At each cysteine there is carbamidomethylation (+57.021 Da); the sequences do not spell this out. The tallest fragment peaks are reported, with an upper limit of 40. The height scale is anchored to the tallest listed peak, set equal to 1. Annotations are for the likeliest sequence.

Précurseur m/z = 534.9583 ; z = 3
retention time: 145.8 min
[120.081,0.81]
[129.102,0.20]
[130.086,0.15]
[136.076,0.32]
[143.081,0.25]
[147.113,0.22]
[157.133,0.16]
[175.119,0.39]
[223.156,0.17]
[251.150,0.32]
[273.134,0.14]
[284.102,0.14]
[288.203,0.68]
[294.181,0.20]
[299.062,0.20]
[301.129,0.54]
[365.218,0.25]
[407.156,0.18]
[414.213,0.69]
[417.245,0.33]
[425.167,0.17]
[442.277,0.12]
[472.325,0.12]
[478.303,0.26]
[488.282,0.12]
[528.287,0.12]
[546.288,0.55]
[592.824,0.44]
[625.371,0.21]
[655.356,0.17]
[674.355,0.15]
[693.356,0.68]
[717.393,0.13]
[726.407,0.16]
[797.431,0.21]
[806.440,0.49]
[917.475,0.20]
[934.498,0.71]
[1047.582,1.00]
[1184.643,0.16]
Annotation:
  175.12 y1
  288.20 y2
  417.25 y3
  546.29 y4
  693.36 y5
  806.44 y6
  934.50 y7
  1047.58 y8
  1184.64 y9
  592.82 y9++
  674.36 y10++
  143.08 b2
  797.43 b7
  917.48 y7-NH3
  223.16 int. HL-CO
  251.15 int. HL
  273.13 int. YH-CO
  301.13 int. YH
  414.21 int. IYH
  120.08 F immonium
  136.08 Y immonium
Peptide call: AAIYHLQLFEELR
Probability correct: 0.99
Alternatives: nothing close
Modifications: none
Molecular formula: C75H115N19O20
Theoretical neutral mass: 1601.8566 Da
Precursor error: -2.2 ppm
Species: Homo sapiens
Neutral mass: 1601.853 Da
Order taken from the database: none

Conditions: The sample was sourced from Homo sapiens. Recorded for this sample: run type: fraction series; strain: HEK293; material: cells; dose: 250 µg peptide; fraction: 04. Fragmentation method: HCD.